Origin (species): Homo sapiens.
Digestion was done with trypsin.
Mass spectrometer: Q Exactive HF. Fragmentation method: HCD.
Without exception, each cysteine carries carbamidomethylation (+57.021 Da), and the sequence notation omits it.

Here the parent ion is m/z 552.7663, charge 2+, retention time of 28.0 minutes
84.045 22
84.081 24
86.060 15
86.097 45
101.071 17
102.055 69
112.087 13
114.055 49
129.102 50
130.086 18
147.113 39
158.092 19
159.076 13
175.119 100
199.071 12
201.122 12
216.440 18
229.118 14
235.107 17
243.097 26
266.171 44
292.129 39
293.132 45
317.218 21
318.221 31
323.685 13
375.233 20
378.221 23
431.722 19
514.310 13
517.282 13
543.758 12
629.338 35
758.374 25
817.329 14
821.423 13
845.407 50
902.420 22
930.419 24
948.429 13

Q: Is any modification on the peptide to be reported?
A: Yes, it bears acetylation on the N-terminus.

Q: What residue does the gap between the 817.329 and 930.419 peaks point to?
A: The interval measures 113.090 and matches leucine or isoleucine (L/I), residue mass 113.084.

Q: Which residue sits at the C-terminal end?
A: Arginine, R.

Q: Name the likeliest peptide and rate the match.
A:
- [+42.0106]-AESEDRSLR [99%]

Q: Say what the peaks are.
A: 175.12 -> y1 | 375.23 -> y3 | 266.17 -> y4^2 | 323.69 -> y5^2 | 431.72 -> y7^2 | 114.06 -> b1 | 243.10 -> b2 | 817.33 -> b7 | 930.42 -> b8 | 158.09 -> y1-NH3 | 514.31 -> y4-NH3 | 629.34 -> y5-NH3 | 758.37 -> y6-NH3 | 845.41 -> y7-NH3 | 86.06 -> a1 | 902.42 -> a8 | 543.76 -> precursor-H2O^2 | 201.12 -> int. SL | 84.05 -> imm E-H2O | 86.10 -> imm L/I | 102.06 -> imm E | 112.09 -> imm R-NH3

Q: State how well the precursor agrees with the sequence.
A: Error in ppm: -2.4 (calculated m/z 552.7676).

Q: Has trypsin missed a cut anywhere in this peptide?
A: 1 in total, after R6.

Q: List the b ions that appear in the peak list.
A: b1, b2, b7 and b8.

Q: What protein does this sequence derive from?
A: GTPase IMAP family member 7 (GIMAP7, Q8NHV1), residues 2 to 10.